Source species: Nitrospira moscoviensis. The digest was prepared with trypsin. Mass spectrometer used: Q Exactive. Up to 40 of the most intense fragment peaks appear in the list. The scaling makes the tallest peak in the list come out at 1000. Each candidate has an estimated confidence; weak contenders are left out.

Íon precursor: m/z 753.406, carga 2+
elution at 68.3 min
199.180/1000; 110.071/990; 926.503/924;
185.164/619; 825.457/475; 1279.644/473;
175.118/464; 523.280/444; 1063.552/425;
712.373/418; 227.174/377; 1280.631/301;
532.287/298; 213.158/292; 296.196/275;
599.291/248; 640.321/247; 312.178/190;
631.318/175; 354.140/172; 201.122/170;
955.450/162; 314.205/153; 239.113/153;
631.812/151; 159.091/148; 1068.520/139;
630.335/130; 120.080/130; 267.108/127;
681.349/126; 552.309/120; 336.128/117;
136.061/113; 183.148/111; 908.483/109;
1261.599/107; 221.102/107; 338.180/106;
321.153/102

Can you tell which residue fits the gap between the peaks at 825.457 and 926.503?
gap=101.046; residue=threonine (T); residue mass=101.048

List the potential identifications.
1) LISEHTLLNFYR - 0.99

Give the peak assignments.
110.071 = imm H, 120.080 = imm F, 175.118 = y1, 199.180 = a2, 201.122 = int. IS, 221.102 = int. HT-H2O, 227.174 = b2, 239.113 = int. HT, 267.108 = int. EH, 296.196 = b3-H2O, 314.205 = b3, 321.153 = y2-NH3, 336.128 = int. SEH-H2O, 338.180 = y2, 354.140 = int. SEH, 523.280 = y8-H2O++, 532.287 = y8++, 599.291 = y4, 631.318 = y10-H2O++, 631.812 = y10-NH3++, 640.321 = y10++, 681.349 = b6, 712.373 = y5, 825.457 = y6, 908.483 = y7-H2O, 926.503 = y7, 1063.552 = y8, 1279.644 = y10

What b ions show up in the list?
b2, b3 and b6.